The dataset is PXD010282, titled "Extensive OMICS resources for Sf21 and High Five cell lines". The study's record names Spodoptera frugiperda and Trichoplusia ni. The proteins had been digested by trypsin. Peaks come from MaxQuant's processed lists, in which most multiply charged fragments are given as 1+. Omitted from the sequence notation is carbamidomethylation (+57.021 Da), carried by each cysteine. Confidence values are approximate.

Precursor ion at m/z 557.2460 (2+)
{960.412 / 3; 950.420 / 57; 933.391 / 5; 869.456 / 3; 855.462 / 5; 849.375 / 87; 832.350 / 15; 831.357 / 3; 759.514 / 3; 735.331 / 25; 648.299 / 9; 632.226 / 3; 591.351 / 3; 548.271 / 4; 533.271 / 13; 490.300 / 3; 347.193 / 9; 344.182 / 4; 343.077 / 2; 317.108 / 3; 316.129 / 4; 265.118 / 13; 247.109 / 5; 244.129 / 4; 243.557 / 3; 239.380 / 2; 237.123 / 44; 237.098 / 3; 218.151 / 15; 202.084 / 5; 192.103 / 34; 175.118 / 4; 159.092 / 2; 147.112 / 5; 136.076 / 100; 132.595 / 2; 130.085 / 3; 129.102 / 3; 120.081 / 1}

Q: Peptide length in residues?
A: A total of 9 residues.

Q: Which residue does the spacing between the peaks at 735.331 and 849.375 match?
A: Spacing 114.044 -> asparagine (N), residue mass 114.043.

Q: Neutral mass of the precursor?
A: 1112.477 Da, which is the difference m/z − 1.00728 multiplied by 2.

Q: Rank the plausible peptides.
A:
#1 YTNSDWEAK: very strong

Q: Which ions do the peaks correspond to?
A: y1 at 147.112, y2 at 218.151, y3 at 347.193, y4 at 533.271, y5 at 648.299, y6 at 735.331, y7 at 849.375, y8 at 950.420, b2 at 265.118, y1-H2O at 129.102, y1-NH3 at 130.085, y7-H2O at 831.357, y7-NH3 at 832.350, y8-NH3 at 933.391, b2-H2O at 247.109, a2 at 237.123, NS internal at 202.084, WE internal at 316.129, NSD internal at 317.108, Imm-Y at 136.076, Imm-W at 159.092

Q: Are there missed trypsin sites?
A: No site was missed.